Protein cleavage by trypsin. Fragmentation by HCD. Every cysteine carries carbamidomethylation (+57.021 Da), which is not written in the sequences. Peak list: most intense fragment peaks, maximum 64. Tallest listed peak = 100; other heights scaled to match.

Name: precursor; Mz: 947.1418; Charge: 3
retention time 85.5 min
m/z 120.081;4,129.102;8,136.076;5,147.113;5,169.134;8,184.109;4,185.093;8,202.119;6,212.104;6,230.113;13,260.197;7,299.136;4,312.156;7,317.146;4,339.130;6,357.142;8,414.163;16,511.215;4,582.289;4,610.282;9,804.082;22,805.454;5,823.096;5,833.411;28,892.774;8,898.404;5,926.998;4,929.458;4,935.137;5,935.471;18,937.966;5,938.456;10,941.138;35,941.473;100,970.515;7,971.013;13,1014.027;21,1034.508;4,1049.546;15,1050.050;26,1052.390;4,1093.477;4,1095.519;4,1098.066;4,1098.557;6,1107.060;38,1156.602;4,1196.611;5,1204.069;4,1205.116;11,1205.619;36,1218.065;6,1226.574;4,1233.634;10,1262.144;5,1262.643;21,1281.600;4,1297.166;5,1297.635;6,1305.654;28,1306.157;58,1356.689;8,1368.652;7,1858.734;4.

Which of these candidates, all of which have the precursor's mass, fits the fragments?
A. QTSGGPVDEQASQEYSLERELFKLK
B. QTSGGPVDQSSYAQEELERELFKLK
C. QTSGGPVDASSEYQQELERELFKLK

C, sequence QTSGGPVDASSEYQQELERELFKLK.

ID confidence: near certain, 99%
Annotated peaks:
y1: 147.11
y2: 260.20
y14 2+: 927.00
y15 2+: 970.52
y16 2+: 1014.03
y17 2+: 1049.55
y18 2+: 1107.06
y19 2+: 1156.60
y20 2+: 1205.12
y21 2+: 1233.63
y22 2+: 1262.14
y23 2+: 1305.65
b2: 230.11
b3: 317.15
b22 2+: 1226.57
y1-H2O: 129.10
y18-H2O 2+: 1098.07
y18-NH3 2+: 1098.56
y20-NH3 2+: 1196.61
b2-H2O: 212.10
b3-H2O: 299.14
b4-NH3: 357.14
b5-NH3: 414.16
b6-NH3: 511.22
b7-NH3: 610.28
b22-NH3 2+: 1218.07
b23-H2O 2+: 1281.60
a2: 202.12
p-H2O 3+: 941.14
p-NH3 3+: 941.47
internal-PVD: 312.16
immonium F: 120.08
immonium Y: 136.08
y15 2+ isotope: 971.01
y17 2+ isotope: 1050.05
y23 2+ isotope: 1306.16